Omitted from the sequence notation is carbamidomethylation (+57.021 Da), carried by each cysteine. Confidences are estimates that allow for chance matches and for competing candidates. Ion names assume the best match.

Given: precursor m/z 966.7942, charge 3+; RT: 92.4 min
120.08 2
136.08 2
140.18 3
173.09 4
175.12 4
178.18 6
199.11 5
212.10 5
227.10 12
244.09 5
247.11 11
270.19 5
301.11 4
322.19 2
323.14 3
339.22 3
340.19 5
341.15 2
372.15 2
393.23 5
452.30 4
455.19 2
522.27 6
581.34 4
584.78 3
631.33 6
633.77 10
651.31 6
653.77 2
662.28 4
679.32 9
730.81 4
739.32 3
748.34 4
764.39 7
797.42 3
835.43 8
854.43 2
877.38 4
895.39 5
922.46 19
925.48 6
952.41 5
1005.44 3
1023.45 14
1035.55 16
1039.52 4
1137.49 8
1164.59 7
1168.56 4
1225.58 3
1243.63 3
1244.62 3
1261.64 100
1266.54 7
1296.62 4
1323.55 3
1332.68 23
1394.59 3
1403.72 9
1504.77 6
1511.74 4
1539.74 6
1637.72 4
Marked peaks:
| m/z | ion |
|---|---|
| 175.12 | y1 |
| 244.09 | int. GGE |
| 372.15 | b3-NH3 |
| 631.33 | b10++ |
| 633.77 | y10++ |
| 877.38 | y7-NH3 |
| 1005.44 | y8-H2O |
| 1023.45 | y8 |
| 1137.49 | y9 |
| 1225.58 | b22++ |
| 1243.63 | b10-H2O |
| 1244.62 | b10-NH3 |
| 1261.64 | b10 |
| 1266.54 | y10 |
| 1637.72 | y15 |
ID: MEKTLM[+15.9949]LERLGAGGEENEMAGWHHR
Match probability: 0.60
Runners-up: M[+15.9949]EKTLMLERLGAGGEENEMAGWHHR (confidence 0.30)
These differ only in where the modification sits.
Protein: Tetratricopeptide repeat protein 7A (TTC7A, A0A3Q1MSG0) | Protein positions: 1-25 | Species: Bos taurus | Precursor neutral mass: 2897.361 Da

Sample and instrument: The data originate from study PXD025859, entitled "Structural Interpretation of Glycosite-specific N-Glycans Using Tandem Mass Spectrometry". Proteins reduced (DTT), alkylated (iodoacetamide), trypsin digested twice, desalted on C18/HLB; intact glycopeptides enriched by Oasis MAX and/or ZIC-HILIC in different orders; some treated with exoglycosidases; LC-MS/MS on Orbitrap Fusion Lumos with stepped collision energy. Cleavage enzyme: trypsin. Recorded with HCD fragmentation (instrument: Orbitrap Fusion Lumos).